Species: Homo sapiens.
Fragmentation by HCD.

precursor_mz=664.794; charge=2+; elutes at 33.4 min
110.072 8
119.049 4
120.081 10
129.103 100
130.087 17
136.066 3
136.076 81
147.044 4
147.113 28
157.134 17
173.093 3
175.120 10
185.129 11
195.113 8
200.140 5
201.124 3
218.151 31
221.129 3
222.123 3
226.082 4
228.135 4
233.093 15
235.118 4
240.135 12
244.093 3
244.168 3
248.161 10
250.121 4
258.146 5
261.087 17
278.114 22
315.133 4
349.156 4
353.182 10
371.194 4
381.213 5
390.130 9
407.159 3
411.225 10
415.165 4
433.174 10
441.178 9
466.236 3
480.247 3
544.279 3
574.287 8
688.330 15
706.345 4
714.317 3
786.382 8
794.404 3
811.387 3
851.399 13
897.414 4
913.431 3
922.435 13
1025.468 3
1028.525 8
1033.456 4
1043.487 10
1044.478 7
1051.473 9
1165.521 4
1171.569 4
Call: YNEAYNYYTK (0.99)
Modified residues: none
Formula: C62H81N13O20
Calculated monoisotopic mass: 1327.5721 Da
Cleavages seen: 9 of 9
Source protein: DnaJ homolog subfamily C member 7 (DNAJC7, Q99615)
Protein positions: 44-53
Residues the ladder does not order: none
Peak annotations: [(129.103, "y1-18"), (136.076, "Imm-Y"), (147.113, "y1"), (278.114, "b2"), (261.087, "b2-17"), (130.087, "y1-17"), (688.330, "y5"), (922.435, "y7"), (851.399, "y6"), (411.225, "y3"), (248.161, "y2"), (1051.473, "y8"), (390.130, "b3-17"), (441.178, "YNY internal"), (574.287, "y4"), (250.121, "a2"), (315.133, "NEA internal"), (226.082, "NE-18 internal"), (1165.521, "y9"), (1033.456, "y8-18"), (244.093, "NE internal"), (407.159, "b3")]